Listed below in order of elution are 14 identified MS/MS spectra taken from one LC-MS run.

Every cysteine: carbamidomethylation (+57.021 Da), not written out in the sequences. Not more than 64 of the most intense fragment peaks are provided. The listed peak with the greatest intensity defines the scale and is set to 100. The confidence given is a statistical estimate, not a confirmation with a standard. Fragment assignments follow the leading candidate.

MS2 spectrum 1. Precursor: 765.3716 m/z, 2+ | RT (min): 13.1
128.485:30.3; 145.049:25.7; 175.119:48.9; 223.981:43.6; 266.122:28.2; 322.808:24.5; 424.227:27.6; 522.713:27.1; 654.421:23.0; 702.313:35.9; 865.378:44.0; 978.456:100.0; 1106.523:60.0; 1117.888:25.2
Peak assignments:
- y1 +R, 175.119
- y6, 702.313
- y7 +Y, 865.378
- y8 +L, 978.456
- y9 +Q, 1106.523
- b4, 424.227
- internal-HQ, 266.122
Top candidate: KGTHQLYSTSHDR [probable, 90%]

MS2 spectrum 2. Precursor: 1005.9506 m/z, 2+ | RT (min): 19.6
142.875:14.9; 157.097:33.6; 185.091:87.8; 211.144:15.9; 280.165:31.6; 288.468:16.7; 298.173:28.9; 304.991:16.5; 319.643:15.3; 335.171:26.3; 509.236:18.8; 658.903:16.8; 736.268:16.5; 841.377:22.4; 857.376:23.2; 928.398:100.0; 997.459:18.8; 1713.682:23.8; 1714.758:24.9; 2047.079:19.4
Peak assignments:
- y3 +GMK, 335.171
- y5 +SS, 509.236
- y9, 841.377
- y10 +S, 928.398
- y19++, 857.376
- b2 +SP, 185.091
- b3 +I, 298.173
- b3-H2O, 280.165
- a2, 157.097
- p-NH3++, 997.459
- internal-PI, 211.144
Top candidate: SPISSGSSGSHVSGTSSSSGMK [probable, 90%]

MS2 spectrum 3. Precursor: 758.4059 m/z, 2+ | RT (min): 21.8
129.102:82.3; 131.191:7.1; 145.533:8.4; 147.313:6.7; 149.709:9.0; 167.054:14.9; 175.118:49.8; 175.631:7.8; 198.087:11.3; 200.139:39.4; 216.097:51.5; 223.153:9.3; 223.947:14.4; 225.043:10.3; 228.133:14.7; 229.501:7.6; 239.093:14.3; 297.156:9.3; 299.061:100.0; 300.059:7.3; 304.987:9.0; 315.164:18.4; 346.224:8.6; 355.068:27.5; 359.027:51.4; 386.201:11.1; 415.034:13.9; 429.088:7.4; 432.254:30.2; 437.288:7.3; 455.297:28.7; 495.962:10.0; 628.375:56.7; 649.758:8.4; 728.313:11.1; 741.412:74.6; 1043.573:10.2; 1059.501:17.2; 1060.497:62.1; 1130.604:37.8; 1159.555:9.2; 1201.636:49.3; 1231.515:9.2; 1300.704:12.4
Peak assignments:
- y1 +R, 175.118
- y6, 628.375
- y10, 1043.573
- y11 +S, 1130.604
- y12 +A, 1201.636
- y13 +V, 1300.704
- b2 +NT, 216.097
- b3 +V, 315.164
- b4 +A, 386.201
- b2-H2O, 198.087
- b3-H2O, 297.156
Top candidate: NTVASSEAKPAATIR [probable, 90%]

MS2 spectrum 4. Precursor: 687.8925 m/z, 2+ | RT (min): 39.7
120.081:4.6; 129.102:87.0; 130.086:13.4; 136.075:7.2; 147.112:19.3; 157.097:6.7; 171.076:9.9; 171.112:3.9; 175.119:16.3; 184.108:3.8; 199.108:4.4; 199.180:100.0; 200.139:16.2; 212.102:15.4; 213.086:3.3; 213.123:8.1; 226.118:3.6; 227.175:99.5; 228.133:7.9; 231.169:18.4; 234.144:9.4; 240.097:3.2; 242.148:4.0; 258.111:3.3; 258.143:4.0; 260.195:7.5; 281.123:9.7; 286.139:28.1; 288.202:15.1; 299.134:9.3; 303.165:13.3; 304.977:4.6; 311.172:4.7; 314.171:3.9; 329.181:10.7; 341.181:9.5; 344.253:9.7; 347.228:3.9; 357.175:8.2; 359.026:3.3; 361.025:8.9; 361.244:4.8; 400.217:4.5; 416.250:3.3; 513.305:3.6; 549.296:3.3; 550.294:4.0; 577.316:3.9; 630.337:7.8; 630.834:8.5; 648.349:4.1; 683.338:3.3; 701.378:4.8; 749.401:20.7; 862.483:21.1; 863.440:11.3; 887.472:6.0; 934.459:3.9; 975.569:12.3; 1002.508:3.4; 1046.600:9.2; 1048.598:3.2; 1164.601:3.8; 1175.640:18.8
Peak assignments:
- y1 +K, 147.112
- y2 +L, 260.195
- y3 +T, 361.244
- y5 +SE, 577.316
- y6 +A, 648.349
- y7 +T, 749.401
- y8 +I, 862.483
- y9 +L, 975.569
- y10 +A, 1046.600
- y11 +E, 1175.640
- b2 +AK, 200.139
- b3 +E, 329.181
- b4 +A, 400.217
- b5 +L, 513.305
- y1-H2O, 129.102
- y1-NH3, 130.086
- y6-H2O, 630.337
- b3-H2O, 311.172
- b11-H2O++, 549.296
- internal-EAL, 314.171
Top candidate: AKEALITASETLK [confident, 99%]

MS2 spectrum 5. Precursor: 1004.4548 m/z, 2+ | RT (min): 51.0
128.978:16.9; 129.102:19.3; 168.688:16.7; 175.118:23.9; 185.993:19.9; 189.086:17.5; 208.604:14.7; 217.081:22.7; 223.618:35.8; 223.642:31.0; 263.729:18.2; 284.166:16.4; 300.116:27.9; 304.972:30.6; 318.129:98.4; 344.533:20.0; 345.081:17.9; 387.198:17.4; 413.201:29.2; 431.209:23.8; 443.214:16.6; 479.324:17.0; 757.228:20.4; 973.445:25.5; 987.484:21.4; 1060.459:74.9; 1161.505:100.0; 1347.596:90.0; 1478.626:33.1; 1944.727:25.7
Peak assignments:
- y9, 973.445
- y10 +S, 1060.459
- y11 +T, 1161.505
- y12 +W, 1347.596
- y13 +M, 1478.626
- b2 +TD, 217.081
- b3 +T, 318.129
- b4 +L, 431.209
- y1-H2O, 129.102
- b3-H2O, 300.116
- b4-H2O, 413.201
- a2, 189.086
Top candidate: TDTLVMWTSGSSQNDTHK [probable, 90%]

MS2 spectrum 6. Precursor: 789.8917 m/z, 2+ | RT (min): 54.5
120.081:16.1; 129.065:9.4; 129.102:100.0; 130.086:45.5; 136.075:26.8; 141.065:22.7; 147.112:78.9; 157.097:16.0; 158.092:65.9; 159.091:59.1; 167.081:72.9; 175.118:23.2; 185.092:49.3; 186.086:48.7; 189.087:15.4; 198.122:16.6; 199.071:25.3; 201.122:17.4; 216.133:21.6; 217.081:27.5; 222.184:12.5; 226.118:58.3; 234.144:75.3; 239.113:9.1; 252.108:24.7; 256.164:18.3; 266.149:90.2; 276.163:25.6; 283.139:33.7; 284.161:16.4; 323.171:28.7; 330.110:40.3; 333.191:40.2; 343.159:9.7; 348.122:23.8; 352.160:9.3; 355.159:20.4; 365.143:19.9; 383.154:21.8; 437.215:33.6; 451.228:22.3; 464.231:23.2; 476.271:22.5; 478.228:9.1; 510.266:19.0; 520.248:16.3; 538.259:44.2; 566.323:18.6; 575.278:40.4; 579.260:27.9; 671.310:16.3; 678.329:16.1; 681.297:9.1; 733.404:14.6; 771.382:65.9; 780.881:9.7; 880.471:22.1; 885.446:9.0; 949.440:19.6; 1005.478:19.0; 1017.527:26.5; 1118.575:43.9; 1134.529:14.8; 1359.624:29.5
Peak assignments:
- y1 +K, 147.112
- y2 +S, 234.144
- y4 +EI, 476.271
- y6 +KE, 733.404
- y7 +F, 880.471
- y8 +H, 1017.527
- y9 +T, 1118.575
- b2 +ES, 217.081
- b3 +M, 348.122
- y1-H2O, 129.102
- y1-NH3, 130.086
- y2-H2O, 216.133
- b2-H2O, 199.071
- b3-H2O, 330.110
- b6-H2O, 681.297
- a2, 189.087
- p-H2O++, 780.881
- immonium F, 120.081
Top candidate: ESMITHFKEEISK [confident, 99%]
Further peaks fit a co-eluting peptide: NAPSVPPQNTPQEAQQVDMWK [z=3] - b2 186.086, b3 283.139, y2 333.191, y3 464.231, y4 579.260, y5 678.329, y8 1005.478, y11 1359.624

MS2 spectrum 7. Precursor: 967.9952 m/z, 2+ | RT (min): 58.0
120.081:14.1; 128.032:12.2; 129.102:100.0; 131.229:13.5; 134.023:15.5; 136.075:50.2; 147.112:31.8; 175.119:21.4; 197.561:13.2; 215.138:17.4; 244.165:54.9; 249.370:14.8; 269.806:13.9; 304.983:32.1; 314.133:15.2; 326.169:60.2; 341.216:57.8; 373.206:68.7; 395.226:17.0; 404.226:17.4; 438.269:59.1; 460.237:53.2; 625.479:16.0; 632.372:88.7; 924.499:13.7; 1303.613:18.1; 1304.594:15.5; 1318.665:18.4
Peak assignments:
- y1 +K, 147.112
- y2 +P, 244.165
- y3 +P, 341.216
- y4 +P, 438.269
- y6 +PP, 632.372
- y12, 1318.665
- b11, 1303.613
- y1-H2O, 129.102
- internal-PDT, 314.133
- internal-PLD, 326.169
- immonium Y, 136.075
Top candidate: KYPLDPDTELMPPPPPK [probable, 90%]

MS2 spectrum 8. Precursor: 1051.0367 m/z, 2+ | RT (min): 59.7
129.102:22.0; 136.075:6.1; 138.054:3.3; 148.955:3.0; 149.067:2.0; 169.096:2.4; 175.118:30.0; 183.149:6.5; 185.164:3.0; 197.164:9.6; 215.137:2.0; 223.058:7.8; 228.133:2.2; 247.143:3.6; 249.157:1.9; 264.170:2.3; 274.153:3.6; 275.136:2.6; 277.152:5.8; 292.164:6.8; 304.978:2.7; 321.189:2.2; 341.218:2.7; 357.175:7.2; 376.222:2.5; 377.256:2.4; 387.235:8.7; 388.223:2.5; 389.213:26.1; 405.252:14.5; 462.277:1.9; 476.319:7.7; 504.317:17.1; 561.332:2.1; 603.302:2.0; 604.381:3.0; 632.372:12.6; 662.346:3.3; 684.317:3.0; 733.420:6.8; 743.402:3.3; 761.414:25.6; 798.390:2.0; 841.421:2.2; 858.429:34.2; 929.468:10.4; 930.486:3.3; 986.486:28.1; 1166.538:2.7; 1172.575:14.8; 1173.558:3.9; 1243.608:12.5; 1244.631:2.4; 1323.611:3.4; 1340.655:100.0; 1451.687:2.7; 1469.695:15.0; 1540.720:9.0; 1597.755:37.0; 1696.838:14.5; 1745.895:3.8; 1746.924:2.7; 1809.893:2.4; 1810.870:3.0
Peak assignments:
- y1 +R, 175.118
- y3 +VD, 389.213
- y5 +VD, 603.302
- y8 +PGT, 858.429
- y9 +A, 929.468
- y10 +G, 986.486
- y11 +W, 1172.575
- y12 +A, 1243.608
- y13 +P, 1340.655
- y14 +E, 1469.695
- y15 +A, 1540.720
- y16 +G, 1597.755
- y17 +V, 1696.838
- y18 +L, 1809.893
- b2 +KY, 292.164
- b3 +L, 405.252
- b4 +V, 504.317
- b5 +G, 561.332
- b6 +A, 632.372
- b7 +E, 761.414
- y13-NH3, 1323.611
- y14-H2O, 1451.687
- b2-H2O, 274.153
- b2-NH3, 275.136
- b3-H2O, 387.235
- b3-NH3, 388.223
- b7-H2O, 743.402
- b13-NH3++, 662.346
- a2, 264.170
- a3, 377.256
- a4, 476.319
- a6, 604.381
- a7, 733.420
- internal-PA, 169.096
- internal-VGA, 228.133
- internal-YL-CO, 249.157
- internal-YL, 277.152
- internal-LVGA, 341.218
- internal-VGAE, 357.175
- internal-YLV, 376.222
- immonium Y, 136.075
Top candidate: KYLVGAEPAWGAPGTVDVDR [confident, 99%]

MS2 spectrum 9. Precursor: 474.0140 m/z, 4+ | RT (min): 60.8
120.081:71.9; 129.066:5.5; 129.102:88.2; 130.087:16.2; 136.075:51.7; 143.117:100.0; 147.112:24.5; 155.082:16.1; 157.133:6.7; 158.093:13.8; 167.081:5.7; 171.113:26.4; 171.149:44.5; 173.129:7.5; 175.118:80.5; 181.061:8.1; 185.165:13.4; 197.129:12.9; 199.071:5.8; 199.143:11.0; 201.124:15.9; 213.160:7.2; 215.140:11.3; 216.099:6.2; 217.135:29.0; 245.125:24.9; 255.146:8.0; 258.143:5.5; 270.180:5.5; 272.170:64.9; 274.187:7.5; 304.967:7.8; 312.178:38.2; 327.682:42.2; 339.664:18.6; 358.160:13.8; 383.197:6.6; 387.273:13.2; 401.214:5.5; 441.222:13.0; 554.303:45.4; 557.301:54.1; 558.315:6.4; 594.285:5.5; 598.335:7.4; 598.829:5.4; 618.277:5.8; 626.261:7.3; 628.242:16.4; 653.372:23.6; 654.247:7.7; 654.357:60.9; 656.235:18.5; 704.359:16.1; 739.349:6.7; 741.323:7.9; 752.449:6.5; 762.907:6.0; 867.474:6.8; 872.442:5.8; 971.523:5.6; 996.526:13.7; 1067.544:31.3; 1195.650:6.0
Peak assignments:
- y1 +R, 175.118
- y2 +H, 312.178
- y3 +E, 441.222
- y4 +L, 554.303
- y5 +V, 653.372
- y6 +V, 752.449
- y7 +D, 867.474
- y8 +E, 996.526
- y9 +A, 1067.544
- y10 +K, 1195.650
- y10++, 598.335
- y13++ +TDI, 762.907
- b2 +GL, 171.113
- b3 +V, 270.180
- y1-NH3, 158.093
- a2, 143.117
Top candidate: GLVVTDIKAEDVVLEHR [confident, 99%]

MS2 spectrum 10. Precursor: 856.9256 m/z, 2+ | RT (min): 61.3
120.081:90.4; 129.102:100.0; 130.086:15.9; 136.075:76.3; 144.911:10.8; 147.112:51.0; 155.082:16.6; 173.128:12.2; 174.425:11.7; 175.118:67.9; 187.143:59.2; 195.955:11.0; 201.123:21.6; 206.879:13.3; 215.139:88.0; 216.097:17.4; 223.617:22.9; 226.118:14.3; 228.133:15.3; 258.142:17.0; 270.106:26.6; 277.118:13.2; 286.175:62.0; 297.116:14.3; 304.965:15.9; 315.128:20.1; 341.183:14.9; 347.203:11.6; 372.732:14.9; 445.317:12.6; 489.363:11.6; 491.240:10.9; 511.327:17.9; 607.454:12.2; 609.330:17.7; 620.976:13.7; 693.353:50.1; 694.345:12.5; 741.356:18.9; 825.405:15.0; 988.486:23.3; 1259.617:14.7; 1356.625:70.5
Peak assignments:
- y1 +R, 175.118
- y3 +AT, 347.203
- y5 +YV, 609.330
- y7 +TD, 825.405
- y8 +Y, 988.486
- y12, 1356.625
- b2 +TL, 215.139
- b3 +A, 286.175
- y14-NH3++, 741.356
- a2, 187.143
- internal-PG, 155.082
- internal-APG, 226.118
- internal-PGD, 270.106
- immonium Y, 136.075
Top candidate: TLAAPGDVYTDYVATR [confident, 99%]

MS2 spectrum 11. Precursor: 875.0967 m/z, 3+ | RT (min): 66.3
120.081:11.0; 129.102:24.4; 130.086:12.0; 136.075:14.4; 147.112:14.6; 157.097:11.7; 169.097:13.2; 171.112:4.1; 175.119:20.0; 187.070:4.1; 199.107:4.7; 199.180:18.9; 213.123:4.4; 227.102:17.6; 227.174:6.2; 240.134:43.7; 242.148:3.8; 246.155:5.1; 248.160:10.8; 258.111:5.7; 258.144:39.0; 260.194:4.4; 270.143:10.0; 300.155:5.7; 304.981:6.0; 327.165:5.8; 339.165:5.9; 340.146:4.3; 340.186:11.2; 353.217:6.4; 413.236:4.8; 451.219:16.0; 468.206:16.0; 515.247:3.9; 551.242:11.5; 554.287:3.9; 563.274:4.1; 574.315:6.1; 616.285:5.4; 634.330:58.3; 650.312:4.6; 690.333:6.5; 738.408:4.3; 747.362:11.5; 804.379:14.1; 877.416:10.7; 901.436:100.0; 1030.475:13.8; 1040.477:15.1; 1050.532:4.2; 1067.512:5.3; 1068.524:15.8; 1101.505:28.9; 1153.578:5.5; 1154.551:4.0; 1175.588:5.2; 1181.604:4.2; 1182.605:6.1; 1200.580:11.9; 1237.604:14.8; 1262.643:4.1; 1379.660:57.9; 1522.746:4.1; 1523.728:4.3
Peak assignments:
- y1 +R, 175.119
- y2 +A, 246.155
- y5 +STE, 563.274
- y6 +S, 650.312
- y7 +P, 747.362
- y8 +G, 804.379
- y9 +P, 901.436
- y9++, 451.219
- y10 +E, 1030.475
- y11 +A, 1101.505
- y12 +V, 1200.580
- b3 +(ac)-AEP, 340.146
- b16, 1522.746
- b6-H2O, 551.242
- internal-LAG, 242.148
- internal-PAT, 270.143
- internal-GEL, 300.155
- internal-PATG, 327.165
- internal-PGPS, 339.165
- internal-ELVA, 413.236
- internal-PATGVQ, 554.287
Top candidate: (ac)-AEPATGVQLAGSGELVAEPGPSSTEAR [probable, 90%]
Further peaks fit a co-eluting peptide: GVTLPELYQDPAYQR [z=2] - b2 157.097, b3 258.144, y5 634.330, y7 877.416, y8 1040.477, y11 1379.660

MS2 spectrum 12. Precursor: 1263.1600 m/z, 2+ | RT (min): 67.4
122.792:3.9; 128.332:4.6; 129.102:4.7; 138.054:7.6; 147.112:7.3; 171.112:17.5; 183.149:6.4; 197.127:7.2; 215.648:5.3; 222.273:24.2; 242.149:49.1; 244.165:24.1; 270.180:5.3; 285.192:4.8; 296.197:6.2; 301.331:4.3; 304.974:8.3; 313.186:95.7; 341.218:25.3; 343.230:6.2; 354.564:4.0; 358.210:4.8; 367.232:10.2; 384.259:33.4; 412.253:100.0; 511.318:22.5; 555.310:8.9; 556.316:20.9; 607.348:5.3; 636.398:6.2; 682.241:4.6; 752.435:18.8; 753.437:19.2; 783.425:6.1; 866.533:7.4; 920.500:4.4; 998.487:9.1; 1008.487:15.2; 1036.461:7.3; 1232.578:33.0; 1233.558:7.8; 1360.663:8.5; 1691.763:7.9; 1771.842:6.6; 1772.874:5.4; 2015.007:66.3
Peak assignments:
- y1 +K, 147.112
- y2 +P, 244.165
- y3 +N, 358.210
- y9, 1036.461
- y11 +PV, 1232.578
- y12 +K, 1360.663
- y15 +SED, 1691.763
- y18 +PLL, 2015.007
- b3 +AAV, 242.149
- b4 +A, 313.186
- b5 +V, 412.253
- b6 +V, 511.318
- y1-H2O, 129.102
- a4, 285.192
- a5, 384.259
- internal-AV, 171.112
- internal-VP, 197.127
- internal-VAV, 270.180
- internal-VVP, 296.197
- internal-AVAV, 341.218
- internal-AVVP, 367.232
Top candidate: AAVAVVPLLSEDKPVTMSETENPK [probable, 90%]

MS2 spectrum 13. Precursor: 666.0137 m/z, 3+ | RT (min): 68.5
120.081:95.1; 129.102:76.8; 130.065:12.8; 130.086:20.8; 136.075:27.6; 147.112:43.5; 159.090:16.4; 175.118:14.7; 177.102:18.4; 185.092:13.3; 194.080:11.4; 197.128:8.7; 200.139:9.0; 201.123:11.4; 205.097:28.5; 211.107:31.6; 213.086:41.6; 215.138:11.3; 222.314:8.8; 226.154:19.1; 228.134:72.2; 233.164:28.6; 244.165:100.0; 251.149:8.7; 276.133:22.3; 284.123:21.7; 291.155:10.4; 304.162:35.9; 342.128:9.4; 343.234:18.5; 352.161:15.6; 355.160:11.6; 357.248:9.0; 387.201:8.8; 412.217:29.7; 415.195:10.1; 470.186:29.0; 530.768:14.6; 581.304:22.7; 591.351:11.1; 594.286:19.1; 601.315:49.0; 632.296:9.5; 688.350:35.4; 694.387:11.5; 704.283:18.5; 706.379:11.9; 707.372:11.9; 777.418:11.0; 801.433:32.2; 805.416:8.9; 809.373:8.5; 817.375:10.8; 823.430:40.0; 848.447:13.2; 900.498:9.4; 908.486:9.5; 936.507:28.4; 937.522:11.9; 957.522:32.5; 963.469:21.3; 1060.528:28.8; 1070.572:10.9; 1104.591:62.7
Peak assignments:
- y1 +K, 147.112
- y2 +P, 244.165
- y3 +I, 357.248
- y5 +SF, 591.351
- y6 +D, 706.379
- y7 +A, 777.418
- y8 +A, 848.447
- y9 +D, 963.469
- y10 +P, 1060.528
- y10++, 530.768
- b5, 581.304
- b5++, 291.155
- b6 +L, 694.387
- b7 +E, 823.430
- b7++, 412.217
- b8 +I, 936.507
- y1-H2O, 129.102
- y1-NH3, 130.086
- y2-H2O, 226.154
- b7-H2O, 805.416
- b11-H2O++, 601.315
- internal-PDA, 284.123
- internal-DVH, 352.161
- internal-PDAA, 355.160
- internal-PDAAD, 470.186
- immonium F, 120.081
Top candidate: TKDVHLEIPDAADSFIPK [confident, 99%]

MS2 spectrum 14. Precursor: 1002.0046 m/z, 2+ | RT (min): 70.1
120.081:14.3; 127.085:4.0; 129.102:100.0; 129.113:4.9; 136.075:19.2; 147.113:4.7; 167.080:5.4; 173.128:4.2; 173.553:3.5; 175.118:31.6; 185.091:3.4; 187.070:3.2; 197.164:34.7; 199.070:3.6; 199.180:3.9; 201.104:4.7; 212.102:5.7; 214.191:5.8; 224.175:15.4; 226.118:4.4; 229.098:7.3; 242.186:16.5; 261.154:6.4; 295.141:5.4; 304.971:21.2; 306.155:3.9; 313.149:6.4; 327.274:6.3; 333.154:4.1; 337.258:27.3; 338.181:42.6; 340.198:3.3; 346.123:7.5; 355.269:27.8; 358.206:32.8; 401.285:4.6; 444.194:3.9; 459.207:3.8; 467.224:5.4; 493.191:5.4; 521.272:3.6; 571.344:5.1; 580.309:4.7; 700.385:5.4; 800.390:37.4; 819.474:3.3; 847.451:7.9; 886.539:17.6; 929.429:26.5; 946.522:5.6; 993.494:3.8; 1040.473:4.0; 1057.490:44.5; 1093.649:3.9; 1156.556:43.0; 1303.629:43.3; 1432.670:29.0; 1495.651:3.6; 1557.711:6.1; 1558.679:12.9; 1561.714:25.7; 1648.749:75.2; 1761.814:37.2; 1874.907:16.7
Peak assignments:
- y1 +R, 175.118
- y2 +Y, 338.181
- y3 +E, 467.224
- y4 +L, 580.309
- y6 +GY, 800.390
- y7 +E, 929.429
- y8 +Q, 1057.490
- y9 +V, 1156.556
- y10 +F, 1303.629
- y11 +E, 1432.670
- y12 +E, 1561.714
- y13 +S, 1648.749
- y14 +I, 1761.814
- y15 +L, 1874.907
- b2 +KL, 242.186
- b3 +I, 355.269
- b5 +SE, 571.344
- b6 +E, 700.385
- b7 +F, 847.451
- b8 +V, 946.522
- y8-NH3, 1040.473
- b2-H2O, 224.175
- b3-H2O, 337.258
- a2, 214.191
- a3, 327.274
- p-NH3++, 993.494
- internal-EG, 187.070
- internal-SEE, 346.123
- internal-ISEE, 459.207
- internal-SEEF, 493.191
- immonium F, 120.081
- immonium R, 129.113
- immonium Y, 136.075
Top candidate: KLISEEFVQEGYLEYR [confident, 99%]

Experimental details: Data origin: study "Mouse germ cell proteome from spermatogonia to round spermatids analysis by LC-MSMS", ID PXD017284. The sample is from Mus musculus. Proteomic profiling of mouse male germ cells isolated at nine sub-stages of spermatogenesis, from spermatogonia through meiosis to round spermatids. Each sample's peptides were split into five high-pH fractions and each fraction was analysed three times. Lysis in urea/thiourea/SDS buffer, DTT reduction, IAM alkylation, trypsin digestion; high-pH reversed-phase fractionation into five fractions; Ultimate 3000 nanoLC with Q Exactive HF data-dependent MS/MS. Sample details: material: male germ cells; fraction: fraction 2. Enzymatic digestion was performed using trypsin. Spectra from Q Exactive HF, fragmentation method HCD.